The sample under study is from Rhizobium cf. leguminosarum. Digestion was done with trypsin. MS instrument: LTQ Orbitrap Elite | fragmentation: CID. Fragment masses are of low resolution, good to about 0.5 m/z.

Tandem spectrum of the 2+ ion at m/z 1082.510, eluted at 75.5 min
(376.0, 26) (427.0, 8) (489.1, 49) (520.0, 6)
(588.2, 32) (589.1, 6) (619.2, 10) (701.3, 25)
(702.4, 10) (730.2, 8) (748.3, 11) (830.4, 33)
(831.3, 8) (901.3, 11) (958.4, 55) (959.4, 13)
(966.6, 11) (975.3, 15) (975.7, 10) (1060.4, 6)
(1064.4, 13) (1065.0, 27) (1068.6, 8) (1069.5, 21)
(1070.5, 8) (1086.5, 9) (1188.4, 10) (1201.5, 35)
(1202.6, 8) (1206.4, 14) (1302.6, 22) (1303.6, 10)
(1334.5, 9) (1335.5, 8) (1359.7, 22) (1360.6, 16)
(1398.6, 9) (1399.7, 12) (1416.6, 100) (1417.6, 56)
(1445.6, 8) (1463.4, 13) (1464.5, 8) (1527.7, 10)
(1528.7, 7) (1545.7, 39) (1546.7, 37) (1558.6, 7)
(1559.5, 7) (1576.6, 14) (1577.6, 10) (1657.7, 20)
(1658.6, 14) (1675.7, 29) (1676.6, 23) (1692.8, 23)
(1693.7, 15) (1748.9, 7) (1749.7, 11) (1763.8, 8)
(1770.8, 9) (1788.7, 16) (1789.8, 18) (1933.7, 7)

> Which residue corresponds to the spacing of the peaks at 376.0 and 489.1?
A residue mass of 113.1, that of leucine or isoleucine (L/I), matches the observed gap of 113.1.

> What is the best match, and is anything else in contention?
VDGEAFEGGTDQGAELVLGSGR (0.99)

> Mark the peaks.
376.0,y4
489.1,y5
588.2,y6
589.1,y6 iso1
619.2,b6
701.3,y7
702.4,y7 iso1
730.2,b7-H2O
748.3,b7
830.4,y8
831.3,y8 iso1
901.3,y9
958.4,y10
959.4,y10 iso1
975.3,y20²⁺
1060.4,b11-H2O
1069.5,y11-NH3
1070.5,y11-NH3 iso1
1086.5,y11
1188.4,b12-H2O
1201.5,y12
1202.6,y12 iso1
1206.4,b12
1302.6,y13
1303.6,y13 iso1
1334.5,b14
1335.5,b14 iso1
1359.7,y14
1360.6,y14 iso1
1398.6,y15-H2O
1416.6,y15
1417.6,y15 iso1
1445.6,b15-H2O
1463.4,b15
1464.5,b15 iso1
1527.7,y16-H2O
1545.7,y16
1546.7,y16 iso1
1558.6,b16-H2O
1576.6,b16
1577.6,b16 iso1
1657.7,b17-H2O
1675.7,b17 or y17-NH3
1692.8,y17
1693.7,y17 iso1
1763.8,y18
1770.8,b18-H2O
1788.7,b18
1789.8,b18 iso1

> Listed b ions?
b6, b7, b12, b14, b15, b16 and b18.

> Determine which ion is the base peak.
Ion y15 is the peak at m/z 1416.6: the last 15 residues (GGTDQGAELVLGSGR), charge 1+.

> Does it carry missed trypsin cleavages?
Count: 0.

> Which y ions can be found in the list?
y4, y5, y6, y7, y8, y9, y10, y11, y12, y13, y14, y15, y16, y17, y18 and y20.